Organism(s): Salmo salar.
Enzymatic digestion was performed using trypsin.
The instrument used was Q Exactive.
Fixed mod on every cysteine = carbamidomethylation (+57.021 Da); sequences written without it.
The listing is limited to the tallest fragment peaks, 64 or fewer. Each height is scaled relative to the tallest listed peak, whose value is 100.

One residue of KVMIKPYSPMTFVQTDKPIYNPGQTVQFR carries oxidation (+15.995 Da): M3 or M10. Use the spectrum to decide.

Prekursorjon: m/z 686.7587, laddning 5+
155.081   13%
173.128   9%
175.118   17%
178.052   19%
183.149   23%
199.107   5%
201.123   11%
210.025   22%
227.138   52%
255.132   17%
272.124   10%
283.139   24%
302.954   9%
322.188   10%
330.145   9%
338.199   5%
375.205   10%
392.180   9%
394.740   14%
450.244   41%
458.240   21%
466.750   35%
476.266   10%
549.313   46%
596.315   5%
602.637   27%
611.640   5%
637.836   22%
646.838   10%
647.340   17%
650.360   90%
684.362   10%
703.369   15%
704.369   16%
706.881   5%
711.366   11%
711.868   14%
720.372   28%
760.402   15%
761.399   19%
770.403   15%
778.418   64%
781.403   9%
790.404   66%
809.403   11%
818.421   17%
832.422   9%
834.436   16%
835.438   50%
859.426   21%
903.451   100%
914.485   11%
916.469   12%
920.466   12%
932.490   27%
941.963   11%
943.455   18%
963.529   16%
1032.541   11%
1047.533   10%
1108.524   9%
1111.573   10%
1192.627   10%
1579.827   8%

With the modification on M3 there is a fit to b3 at 375.205 and b8 at 963.529; with it on M10 there is not. The modification sits at M3, so the peptide is KVM[Oxidation]IKPYSPMTFVQTDKPIYNPGQTVQFR.

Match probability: 98%
Fragment matches: 175.118 [y1] | 322.188 [y2] | 450.244 [y3] | 549.313 [y4] | 650.360 [y5] | 778.418 [y6] | 835.438 [y7] | 932.490 [y8] | 466.750 [y8++] | 375.205 [b3] | 963.529 [b8] | 596.315 [b10++] | 646.838 [b11++] | 720.372 [b12++] | 941.963 [b16++] | 703.369 [b18+++] | 1192.627 [b20++] | 760.402 [y6-H2O] | 818.421 [y7-NH3] | 914.485 [y8-H2O] | 458.240 [y8-NH3++] | 637.836 [b11-H2O++] | 711.366 [b12-H2O++] | 155.081 [internal PG] | 173.128 [internal TV-CO] | 201.123 [internal TV] | 283.139 [internal PGQ] | 330.145 [internal PMT] | 711.868 [b12-H2O++ iso1]